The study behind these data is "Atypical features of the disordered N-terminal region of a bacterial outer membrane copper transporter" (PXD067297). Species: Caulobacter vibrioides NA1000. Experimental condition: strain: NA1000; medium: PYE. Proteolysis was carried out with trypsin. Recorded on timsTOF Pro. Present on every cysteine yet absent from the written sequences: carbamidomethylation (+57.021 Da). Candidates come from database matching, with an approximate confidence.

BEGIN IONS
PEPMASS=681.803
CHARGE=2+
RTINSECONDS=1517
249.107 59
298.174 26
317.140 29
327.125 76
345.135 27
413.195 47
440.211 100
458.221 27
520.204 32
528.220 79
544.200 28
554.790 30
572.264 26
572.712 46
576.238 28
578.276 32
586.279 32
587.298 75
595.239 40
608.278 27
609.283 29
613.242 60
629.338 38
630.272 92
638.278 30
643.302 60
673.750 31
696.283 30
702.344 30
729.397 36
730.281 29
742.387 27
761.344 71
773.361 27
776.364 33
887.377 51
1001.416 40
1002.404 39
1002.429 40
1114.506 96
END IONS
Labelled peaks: 249.107 is y2; 345.135 is b4; 458.221 is b5; 586.279 is b6; 643.302 is b7; 887.377 is b9; 1001.416 is b10; 1114.506 is b11; 327.125 is b4-18; 440.211 is b5-18
Sequence: DGATLQGEDNLTE, probability 99%
Formula: C54H87N15O26
Calculated monoisotopic mass: 1361.5947 Da
Protein: Methyltransferase (CCNA_01069, A0A0H3C8J9)
Location: 478-490
Observed mass: 1361.591 Da